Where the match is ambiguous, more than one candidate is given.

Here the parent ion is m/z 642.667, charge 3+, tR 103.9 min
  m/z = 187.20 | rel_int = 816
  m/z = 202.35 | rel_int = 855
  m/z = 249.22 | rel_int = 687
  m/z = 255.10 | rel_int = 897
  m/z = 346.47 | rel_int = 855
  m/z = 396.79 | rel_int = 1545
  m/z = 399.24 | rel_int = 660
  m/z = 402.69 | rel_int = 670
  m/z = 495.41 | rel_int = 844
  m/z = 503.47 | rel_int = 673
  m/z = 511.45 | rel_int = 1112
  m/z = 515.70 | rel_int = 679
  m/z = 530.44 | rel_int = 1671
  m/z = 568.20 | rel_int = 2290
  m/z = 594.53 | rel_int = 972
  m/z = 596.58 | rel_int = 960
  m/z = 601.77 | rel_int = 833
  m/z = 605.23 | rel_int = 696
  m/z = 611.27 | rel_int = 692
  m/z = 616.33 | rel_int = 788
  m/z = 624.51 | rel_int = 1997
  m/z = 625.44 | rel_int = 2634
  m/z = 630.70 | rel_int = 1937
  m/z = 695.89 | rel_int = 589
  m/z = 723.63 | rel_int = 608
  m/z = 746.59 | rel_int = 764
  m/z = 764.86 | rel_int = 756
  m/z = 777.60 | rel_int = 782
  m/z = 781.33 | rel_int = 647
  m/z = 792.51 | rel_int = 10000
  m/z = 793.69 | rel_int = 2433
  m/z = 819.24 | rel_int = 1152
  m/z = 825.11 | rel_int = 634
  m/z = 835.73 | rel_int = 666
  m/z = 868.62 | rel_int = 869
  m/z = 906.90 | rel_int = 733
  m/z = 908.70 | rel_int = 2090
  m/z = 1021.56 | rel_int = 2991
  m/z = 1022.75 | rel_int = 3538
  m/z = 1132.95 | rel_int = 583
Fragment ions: 792.51 is y8; 1021.56 is b8; 793.69 is y8 M+1; 568.20 is b9^2+; 908.70 is b7; 630.70 is b5; 396.79 is y8^2+; 511.45 is b8^2+; 596.58 is y6; 764.86 is b14-H2O^2+
Peptide matches:
* (+57.02)-LAMQEFMILPVGASSFK: 0.20
* LAM(+57.02)QEFMILPVGASSFK: 0.10
* LAMQE(+57.02)FMILPVGASSFK: 0.05
The site of the modification is ambiguous.
Neutral mass: 1924.979 Da

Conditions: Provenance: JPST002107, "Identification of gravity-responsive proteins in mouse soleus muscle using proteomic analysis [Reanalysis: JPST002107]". The sample originates from Mus musculus. The sample: strain: C57BL/6J; material: soleus muscle; treatment: spaceflight. Proteins were cut into peptides with trypsin. The instrument was LTQ Orbitrap Elite. The fragment scans are low resolution (about ±0.5 m/z).